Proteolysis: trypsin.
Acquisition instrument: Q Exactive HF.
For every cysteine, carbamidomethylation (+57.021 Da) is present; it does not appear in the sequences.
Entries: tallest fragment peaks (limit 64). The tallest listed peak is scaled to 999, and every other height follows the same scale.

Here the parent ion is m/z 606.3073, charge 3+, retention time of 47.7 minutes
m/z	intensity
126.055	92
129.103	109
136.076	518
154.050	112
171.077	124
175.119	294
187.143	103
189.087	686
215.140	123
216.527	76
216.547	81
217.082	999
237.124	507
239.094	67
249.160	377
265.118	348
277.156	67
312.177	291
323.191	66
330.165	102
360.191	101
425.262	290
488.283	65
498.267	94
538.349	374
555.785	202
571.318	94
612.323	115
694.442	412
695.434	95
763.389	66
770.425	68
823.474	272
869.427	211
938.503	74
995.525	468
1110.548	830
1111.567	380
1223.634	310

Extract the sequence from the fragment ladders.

A neutral mass of 1815.900 Da follows from the precursor at m/z 606.3073 with charge 3+.

For the y series, read from the C-terminus and start from water plus a proton (19.018):
y1 175.119: +156.101 = R
y2 312.177: +137.058 = H
y3 425.262: +113.085 = L/I
y4 538.349: +113.087 = L/I
y(n) 694.442: +156.093 = possibly R, or G + V
y(n) 823.474: +129.032 = E
y(n) 938.503: +115.029 = D
y(n) 995.525: +57.022 = G
y(n) 1110.548: +115.023 = D
y(n) 1223.634: +113.086 = L/I
Remainder from the last y ion to MH+: 593.27 = a gap of unknown composition

The b-ion series, read from the N-terminus, with a start of 1.007 (one proton):
b2 217.082: +216.075 = possibly D + T, or E + S
b3 330.165: +113.083 = L/I

Across the two ladders, b 330.165 to the complement of y 1223.634: 264.12 = possibly T + Y

From these steps alone: [216.075 Da]L[264.12 Da]LDGDE[156.093 Da]LLHR. Each L may be isoleucine.

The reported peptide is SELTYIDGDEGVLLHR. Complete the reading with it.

Gap 216.075 -> SE (216.075)
Gap 264.12 -> TY (264.111)
Gap 156.093 -> GV (156.090)
Peptide mass: 1815.900 Da (calculated).

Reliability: 99%
Ions assigned: 136.076 Imm-Y, 175.119 y1+, 187.143 LT-CO internal, 189.087 a2+, 215.140 LT internal, 217.082 b2+, 237.124 TY-CO internal, 249.160 YI-CO internal, 265.118 TY internal, 277.156 YI internal, 312.177 y2+, 330.165 b3+, 425.262 y3+, 498.267 y9++, 538.349 y4+, 555.785 y10++, 612.323 y11++, 694.442 y6+, 823.474 y7+, 938.503 y8+, 995.525 y9+, 1110.548 y10+, 1223.634 y11+